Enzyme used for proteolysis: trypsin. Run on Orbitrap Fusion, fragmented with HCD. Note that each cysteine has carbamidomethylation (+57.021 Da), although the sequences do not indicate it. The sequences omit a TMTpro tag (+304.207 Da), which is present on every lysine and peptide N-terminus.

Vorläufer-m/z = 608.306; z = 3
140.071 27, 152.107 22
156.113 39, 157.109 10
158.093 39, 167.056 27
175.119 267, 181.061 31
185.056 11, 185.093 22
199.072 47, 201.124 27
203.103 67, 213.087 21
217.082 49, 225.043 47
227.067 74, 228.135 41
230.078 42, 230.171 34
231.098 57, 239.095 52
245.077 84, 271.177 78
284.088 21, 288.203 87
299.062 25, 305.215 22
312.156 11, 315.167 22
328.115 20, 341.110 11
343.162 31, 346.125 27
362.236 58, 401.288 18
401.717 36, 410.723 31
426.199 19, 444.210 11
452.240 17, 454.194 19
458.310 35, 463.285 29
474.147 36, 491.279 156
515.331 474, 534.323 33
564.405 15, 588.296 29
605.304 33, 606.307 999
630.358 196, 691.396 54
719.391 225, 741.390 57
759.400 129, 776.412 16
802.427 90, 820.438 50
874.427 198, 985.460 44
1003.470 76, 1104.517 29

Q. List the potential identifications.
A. GEDLTEDEDGGIIR, 99%

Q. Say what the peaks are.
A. 157.109 -> y1-H2O, 158.093 -> y1-NH3, 175.119 -> y1, 203.103 -> int(TE-CO), 213.087 -> int(TE-H2O), 217.082 -> int(ED-CO), 227.067 -> int(ED-H2O), 228.135 -> int(GGI), 230.078 -> int(DGG), 231.098 -> int(TE), 245.077 -> int(ED), 271.177 -> y2-NH3, 288.203 -> y2, 305.215 -> intact tag, 328.115 -> int(TED-H2O), 343.162 -> int(DGGI), 346.125 -> int(TED), 362.236 -> b1, 401.288 -> y3, 458.310 -> y4, 463.285 -> a2, 491.279 -> b2, 515.331 -> y5, 588.296 -> b3-H2O, 606.307 -> b3, 630.358 -> y6, 691.396 -> a4, 719.391 -> b4, 741.390 -> y7-H2O, 759.400 -> y7, 802.427 -> b5-H2O, 820.438 -> b5, 874.427 -> y8, 985.460 -> y9-H2O, 1003.470 -> y9, 1104.517 -> y10

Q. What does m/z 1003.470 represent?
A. That's y9 at m/z 1003.470, in other words the last 9 residues (EDEDGGIIR), charge 1+.

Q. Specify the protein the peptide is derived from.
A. Peptidyl-prolyl cis-trans isomerase FKBP4 (Fkbp4, Q9QVC8), residues 139 to 152.

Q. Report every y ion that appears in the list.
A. y1, y2, y3, y4, y5, y6, y7, y8, y9 and y10.